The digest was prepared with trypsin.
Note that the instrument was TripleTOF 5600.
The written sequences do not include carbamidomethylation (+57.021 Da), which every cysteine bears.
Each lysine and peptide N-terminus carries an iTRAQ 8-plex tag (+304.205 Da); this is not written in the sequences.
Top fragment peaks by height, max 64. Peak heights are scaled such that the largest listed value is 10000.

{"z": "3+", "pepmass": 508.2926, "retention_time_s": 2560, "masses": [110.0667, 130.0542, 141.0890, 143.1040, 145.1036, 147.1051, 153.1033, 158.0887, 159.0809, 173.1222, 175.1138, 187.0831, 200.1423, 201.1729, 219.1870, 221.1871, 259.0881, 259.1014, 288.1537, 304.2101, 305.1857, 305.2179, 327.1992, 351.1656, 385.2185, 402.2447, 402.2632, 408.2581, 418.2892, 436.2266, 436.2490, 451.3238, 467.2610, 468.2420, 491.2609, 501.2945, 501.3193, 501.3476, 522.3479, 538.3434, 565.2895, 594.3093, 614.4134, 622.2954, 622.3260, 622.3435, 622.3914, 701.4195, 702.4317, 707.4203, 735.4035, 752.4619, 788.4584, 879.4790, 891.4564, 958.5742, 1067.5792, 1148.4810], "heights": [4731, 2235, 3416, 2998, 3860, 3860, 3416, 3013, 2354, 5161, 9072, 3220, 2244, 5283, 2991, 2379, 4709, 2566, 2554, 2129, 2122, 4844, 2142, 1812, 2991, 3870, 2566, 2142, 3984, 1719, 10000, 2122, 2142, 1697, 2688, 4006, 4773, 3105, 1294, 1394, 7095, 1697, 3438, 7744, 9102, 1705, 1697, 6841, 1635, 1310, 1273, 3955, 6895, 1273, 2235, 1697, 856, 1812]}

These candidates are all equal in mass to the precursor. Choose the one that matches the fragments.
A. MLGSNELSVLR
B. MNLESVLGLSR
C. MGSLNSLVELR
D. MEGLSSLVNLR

Choice D (MEGLSSLVNLR).

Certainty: near certain
Fragment assignments: {"288.1537": "LSS internal", "327.1992": "LVN internal", "385.2185": "y3-NH3", "402.2447": "y3", "408.2581": "a1", "436.2490": "b1", "501.3193": "y4", "565.2895": "b2", "622.3260": "b3", "701.4195": "y6", "735.4035": "b4", "788.4584": "y7", "891.4564": "b6-H2O", "958.5742": "y9"}